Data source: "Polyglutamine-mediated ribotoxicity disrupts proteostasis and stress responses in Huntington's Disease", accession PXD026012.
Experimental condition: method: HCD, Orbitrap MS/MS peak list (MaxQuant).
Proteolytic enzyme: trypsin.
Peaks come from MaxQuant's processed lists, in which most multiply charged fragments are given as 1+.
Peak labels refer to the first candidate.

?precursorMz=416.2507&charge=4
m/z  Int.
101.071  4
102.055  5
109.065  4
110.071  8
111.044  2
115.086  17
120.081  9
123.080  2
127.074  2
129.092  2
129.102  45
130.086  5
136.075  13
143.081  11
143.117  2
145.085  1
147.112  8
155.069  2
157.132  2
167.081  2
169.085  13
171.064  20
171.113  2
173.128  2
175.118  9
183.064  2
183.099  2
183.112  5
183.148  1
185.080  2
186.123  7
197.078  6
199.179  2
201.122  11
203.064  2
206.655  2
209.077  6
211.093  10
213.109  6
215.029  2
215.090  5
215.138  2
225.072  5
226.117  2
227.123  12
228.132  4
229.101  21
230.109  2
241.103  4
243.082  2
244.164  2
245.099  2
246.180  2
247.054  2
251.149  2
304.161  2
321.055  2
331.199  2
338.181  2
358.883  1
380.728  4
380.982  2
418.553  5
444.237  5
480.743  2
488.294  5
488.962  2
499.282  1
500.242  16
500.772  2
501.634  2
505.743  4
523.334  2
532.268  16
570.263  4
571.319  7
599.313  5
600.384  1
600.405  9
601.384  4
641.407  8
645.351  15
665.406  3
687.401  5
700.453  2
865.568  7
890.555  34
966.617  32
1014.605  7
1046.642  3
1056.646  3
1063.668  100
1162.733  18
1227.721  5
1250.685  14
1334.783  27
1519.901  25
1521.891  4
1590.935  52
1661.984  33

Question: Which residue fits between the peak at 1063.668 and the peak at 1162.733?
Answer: Delta = 99.065; match: valine (V) (residue mass 99.068).

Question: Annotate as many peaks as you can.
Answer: 175.118 y(1) +R, 865.568 y(7), 966.617 y(8) +T, 1063.668 y(9) +P, 1162.733 y(10) +V, 1334.783 y(12) +GD, 488.294 y(13)³⁺ +K, 1519.901 y(14) +G, 380.728 y(14)⁴⁺, 1590.935 y(15) +A, 143.081 b(2) +AA, 500.242 b(6), 599.313 b(7) +V, 1046.642 y(9)-NH3, 523.334 y(9)-H2O²⁺, 115.086 a(2), 571.319 a(7), 380.982 y(14)⁴⁺ 13C

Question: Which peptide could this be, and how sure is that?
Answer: AAGKGDVPTKRPPVLR - 99%